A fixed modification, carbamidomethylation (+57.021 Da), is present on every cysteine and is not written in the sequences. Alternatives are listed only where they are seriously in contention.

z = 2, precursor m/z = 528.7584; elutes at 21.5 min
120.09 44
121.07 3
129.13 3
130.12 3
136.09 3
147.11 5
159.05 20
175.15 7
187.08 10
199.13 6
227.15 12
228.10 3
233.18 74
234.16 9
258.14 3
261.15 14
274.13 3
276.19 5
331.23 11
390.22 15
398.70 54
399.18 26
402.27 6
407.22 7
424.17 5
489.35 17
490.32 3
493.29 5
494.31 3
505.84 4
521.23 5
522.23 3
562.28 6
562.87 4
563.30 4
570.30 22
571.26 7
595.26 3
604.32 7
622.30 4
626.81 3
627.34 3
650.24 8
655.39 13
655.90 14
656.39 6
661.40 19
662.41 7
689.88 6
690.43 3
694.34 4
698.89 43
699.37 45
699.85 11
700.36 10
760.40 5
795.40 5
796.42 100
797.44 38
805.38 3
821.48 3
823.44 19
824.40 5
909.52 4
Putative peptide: FLPEYMEK
Certainty: 0.99
PTMs: none | Precursor mass error: +2.3 ppm | Explained intensity: 50% | Bonds covered: 7 of 7 | Organism: Nitrosopumilus maritimus | Order not shown by the fragments: none
Fragment ions:
120.09 44 ?
121.07 3 ?
129.13 3 y1-H2O
130.12 3 y1-NH3
136.09 3 imm Y
147.11 5 y1
159.05 20 ?
175.15 7 ?
187.08 10 ?
199.13 6 ?
227.15 12 ?
228.10 3 ?
233.18 74 a2
234.16 9 ?
258.14 3 y2-H2O
261.15 14 b2
274.13 3 ?
276.19 5 y2
331.23 11 ?
390.22 15 y3-NH3
398.70 54 y6++
399.18 26 ?
402.27 6 ?
407.22 7 y3
424.17 5 ?
489.35 17 ?
490.32 3 ?
493.29 5 ?
494.31 3 ?
505.84 4 ?
521.23 5 ?
522.23 3 ?
562.28 6 ?
562.87 4 ?
563.30 4 ?
570.30 22 y4
571.26 7 y4 isotope
595.26 3 ?
604.32 7 ?
622.30 4 ?
626.81 3 ?
627.34 3 ?
650.24 8 b5
655.39 13 ?
655.90 14 ?
656.39 6 ?
661.40 19 ?
662.41 7 ?
689.88 6 ?
690.43 3 ?
694.34 4 ?
698.89 43 ?
699.37 45 y5
699.85 11 ?
700.36 10 ?
760.40 5 ?
795.40 5 ?
796.42 100 y6
797.44 38 y6 isotope
805.38 3 ?
821.48 3 ?
823.44 19 ?
824.40 5 ?
909.52 4 y7

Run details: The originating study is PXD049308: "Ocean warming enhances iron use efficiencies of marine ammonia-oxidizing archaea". Origin (species): Nitrosopumilus maritimus SCM1. Recorded for this sample: strain: SCM1; material: whole cells; medium: trace metal clean medium with 1 mM ammonia. Proteins were proteolysed with trypsin. Instrument | Orbitrap Fusion. Fragments were measured at unit resolution, so match them within 0.5 m/z.